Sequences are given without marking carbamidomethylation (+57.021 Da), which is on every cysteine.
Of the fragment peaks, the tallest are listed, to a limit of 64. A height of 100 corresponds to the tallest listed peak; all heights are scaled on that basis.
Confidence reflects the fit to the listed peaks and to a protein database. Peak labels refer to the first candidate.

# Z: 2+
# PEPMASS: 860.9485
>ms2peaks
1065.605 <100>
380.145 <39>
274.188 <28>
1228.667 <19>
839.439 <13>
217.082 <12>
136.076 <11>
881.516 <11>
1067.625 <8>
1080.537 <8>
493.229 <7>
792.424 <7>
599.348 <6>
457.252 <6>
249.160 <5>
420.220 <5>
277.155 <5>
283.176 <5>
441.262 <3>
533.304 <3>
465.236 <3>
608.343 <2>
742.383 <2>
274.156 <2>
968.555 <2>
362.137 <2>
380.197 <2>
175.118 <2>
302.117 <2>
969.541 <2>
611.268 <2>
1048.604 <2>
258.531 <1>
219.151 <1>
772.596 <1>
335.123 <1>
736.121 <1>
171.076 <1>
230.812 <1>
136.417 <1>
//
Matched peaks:
136.076 → Y immonium
175.118 → y1
217.082 → b2
249.160 → int YL-CO
274.188 → y2
277.155 → int YL
283.176 → int PGK
362.137 → b3-H2O
380.145 → b3
441.262 → y8++
465.236 → a4
493.229 → b4
533.304 → y10++
599.348 → y5
608.343 → int PGKPLD
881.516 → y8
968.555 → y9
1065.605 → y10
1228.667 → y11
Rank 1: SEYLYPSPGKPLDVR
Estimated confidence: firm
Competing matches: none in contention
Modifications: none
Calculated monoisotopic mass: 1719.8832 Da
Share of listed intensity explained: 79%
Cleavages seen: 9 of 14
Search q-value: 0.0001
Protein match: General transcription factor IIH subunit 3 (LOC113494699, A0A7E5VKS2)
Protein positions: 66-80
Species: Trichoplusia ni
Neutral mass: 1719.882 Da

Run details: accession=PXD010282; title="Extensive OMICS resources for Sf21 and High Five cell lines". Organisms in this study: Spodoptera frugiperda and Trichoplusia ni. Sample details: strain: High Five; material: cells; extract: tryptic peptides, high pH reversed-phase prefractionated; method: MaxQuant Andromeda peak list, HCD FTMS. Peptides were generated by digestion with trypsin. Charge deconvolution was applied to those fragments whose charge was readable.